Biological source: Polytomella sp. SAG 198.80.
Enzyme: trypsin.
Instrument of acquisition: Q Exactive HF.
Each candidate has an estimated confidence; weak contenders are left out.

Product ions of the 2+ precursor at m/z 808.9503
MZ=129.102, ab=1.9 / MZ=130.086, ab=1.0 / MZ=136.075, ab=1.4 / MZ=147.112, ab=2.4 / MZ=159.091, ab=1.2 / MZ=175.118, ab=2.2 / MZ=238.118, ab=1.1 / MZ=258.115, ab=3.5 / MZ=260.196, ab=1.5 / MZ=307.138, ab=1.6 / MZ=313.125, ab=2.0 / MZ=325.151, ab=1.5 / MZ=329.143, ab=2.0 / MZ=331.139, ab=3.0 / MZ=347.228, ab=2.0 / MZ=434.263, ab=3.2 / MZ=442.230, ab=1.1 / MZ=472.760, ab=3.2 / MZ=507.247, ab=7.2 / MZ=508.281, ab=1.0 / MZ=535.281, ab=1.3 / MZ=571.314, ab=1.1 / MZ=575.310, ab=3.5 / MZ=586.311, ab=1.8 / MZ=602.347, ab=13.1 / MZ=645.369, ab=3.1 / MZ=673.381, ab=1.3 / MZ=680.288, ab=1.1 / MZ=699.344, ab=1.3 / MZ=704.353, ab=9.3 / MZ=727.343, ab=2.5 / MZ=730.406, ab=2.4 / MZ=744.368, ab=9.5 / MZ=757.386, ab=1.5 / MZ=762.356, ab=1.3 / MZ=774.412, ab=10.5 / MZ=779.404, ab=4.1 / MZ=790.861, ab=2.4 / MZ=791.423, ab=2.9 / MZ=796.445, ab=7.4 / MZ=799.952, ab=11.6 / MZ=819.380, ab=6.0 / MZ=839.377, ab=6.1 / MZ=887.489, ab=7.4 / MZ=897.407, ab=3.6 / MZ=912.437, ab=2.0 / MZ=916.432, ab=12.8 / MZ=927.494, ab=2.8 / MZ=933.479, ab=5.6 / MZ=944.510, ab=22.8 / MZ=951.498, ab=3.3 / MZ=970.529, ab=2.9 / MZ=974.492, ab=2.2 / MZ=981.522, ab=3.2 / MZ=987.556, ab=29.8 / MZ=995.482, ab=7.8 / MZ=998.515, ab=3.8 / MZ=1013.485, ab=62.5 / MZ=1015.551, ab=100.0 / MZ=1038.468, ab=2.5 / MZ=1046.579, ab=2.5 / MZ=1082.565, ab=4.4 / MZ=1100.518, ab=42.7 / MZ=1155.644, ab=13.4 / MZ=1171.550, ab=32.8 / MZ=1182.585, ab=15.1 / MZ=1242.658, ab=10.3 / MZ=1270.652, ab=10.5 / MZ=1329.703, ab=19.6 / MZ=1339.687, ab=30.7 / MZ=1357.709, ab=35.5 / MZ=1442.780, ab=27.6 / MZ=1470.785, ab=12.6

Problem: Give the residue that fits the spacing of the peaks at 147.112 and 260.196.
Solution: A difference of 113.084 is observed; it matches leucine or isoleucine (L/I), residue mass 113.084.

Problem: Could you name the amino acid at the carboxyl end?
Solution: Lysine [K].

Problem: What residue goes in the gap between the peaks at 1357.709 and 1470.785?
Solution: The two peaks differ by 113.076; this matches leucine or isoleucine (L/I), residue mass 113.084.

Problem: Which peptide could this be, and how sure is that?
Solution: RIFVEELGAPASSIK
ID confidence: 99%
Also possible: none

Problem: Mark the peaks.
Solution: y1 (147.112), y2 (260.196), y3 (347.228), y4 (434.263), y6 (602.347), y7 (673.381), y8 (730.406), b5 (645.369), b6 (774.412), b7 (887.489), b8 (944.510), b8^2+ (472.760), b9 (1015.551), b9^2+ (508.281), b13 (1357.709), b14 (1470.785), y1-H2O (129.102), y1-NH3 (130.086), y13-H2O (1329.703), y14-H2O (1442.780), b6-NH3 (757.386), b8-NH3 (927.494), b9-NH3 (998.515), b13-H2O (1339.687), a9 (987.556), precursor-H2O^2+ (799.952)

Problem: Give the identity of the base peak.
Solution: What appears at m/z 1015.551 is b9, namely the first 9 residues (RIFVEELGA), charge 1+.

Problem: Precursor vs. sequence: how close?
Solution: Calculated m/z: 808.9540; error: -4.5 ppm.

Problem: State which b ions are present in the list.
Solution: b5, b6, b7, b8, b9, b13 and b14.

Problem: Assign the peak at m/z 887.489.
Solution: m/z 887.489: b7, the first 7 residues (RIFVEEL), charge 1+.